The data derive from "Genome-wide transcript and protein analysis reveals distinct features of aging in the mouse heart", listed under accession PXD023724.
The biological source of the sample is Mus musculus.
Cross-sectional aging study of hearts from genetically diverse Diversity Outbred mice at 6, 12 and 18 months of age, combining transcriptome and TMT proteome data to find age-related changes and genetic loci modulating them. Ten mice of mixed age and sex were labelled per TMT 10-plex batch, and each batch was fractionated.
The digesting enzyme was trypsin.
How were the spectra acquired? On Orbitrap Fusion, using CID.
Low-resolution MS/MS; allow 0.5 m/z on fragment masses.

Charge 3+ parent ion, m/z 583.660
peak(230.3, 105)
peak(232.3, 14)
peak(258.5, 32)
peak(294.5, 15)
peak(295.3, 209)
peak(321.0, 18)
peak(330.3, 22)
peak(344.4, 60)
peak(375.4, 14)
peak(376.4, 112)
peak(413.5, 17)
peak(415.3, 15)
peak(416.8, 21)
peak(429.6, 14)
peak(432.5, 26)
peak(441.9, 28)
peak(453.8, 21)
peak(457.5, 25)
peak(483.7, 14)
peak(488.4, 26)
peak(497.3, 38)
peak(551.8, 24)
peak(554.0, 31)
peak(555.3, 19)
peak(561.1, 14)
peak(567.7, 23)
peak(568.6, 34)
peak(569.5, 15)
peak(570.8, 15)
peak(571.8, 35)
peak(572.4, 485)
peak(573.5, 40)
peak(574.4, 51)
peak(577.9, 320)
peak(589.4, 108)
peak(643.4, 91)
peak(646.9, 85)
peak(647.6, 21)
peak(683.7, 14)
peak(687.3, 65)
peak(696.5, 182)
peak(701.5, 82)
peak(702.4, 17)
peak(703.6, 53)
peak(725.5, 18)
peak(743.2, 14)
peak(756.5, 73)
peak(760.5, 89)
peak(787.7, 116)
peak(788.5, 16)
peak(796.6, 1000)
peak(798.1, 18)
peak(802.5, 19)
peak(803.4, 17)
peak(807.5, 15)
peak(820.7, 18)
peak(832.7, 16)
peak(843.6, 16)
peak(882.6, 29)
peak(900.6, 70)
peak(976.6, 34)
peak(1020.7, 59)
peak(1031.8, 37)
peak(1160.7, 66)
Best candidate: [TMT6plex]-NIDALSGMEGRK[TMT6plex]
Assignment confidence: 0.99
Modifications: a TMT 6/10/11-plex tag on the N-terminus and a TMT 6/10/11-plex tag on K12 | Calculated mass: 1747.9656 Da | Matched intensity: 49% | Protein match: Troponin I, cardiac muscle (Tnni3, P48787) | Organism: Mus musculus | Order taken from the database: G10-R11
Matched peaks: 376.4 [y1] | 295.3 [y3²⁺] | 453.8 [y6²⁺] | 497.3 [y7²⁺] | 554.0 [y8²⁺] | 646.9 [y10²⁺] | 703.6 [y11²⁺] | 344.4 [b1] | 457.5 [b2] | 572.4 [b3] | 643.4 [b4] | 756.5 [b5] | 900.6 [b7] | 1031.8 [b8] | 1160.7 [b9] | 701.5 [y4-NH3] | 976.6 [y7-NH3] | 488.4 [y7-H2O²⁺] | 882.6 [b7-H2O] | 441.9 [b7-H2O²⁺] | 589.4 [y3 or y9²⁺] | 577.9 [prec-H2O³⁺] | 573.5 [b3 iso1] | 702.4 [y4-NH3 iso1]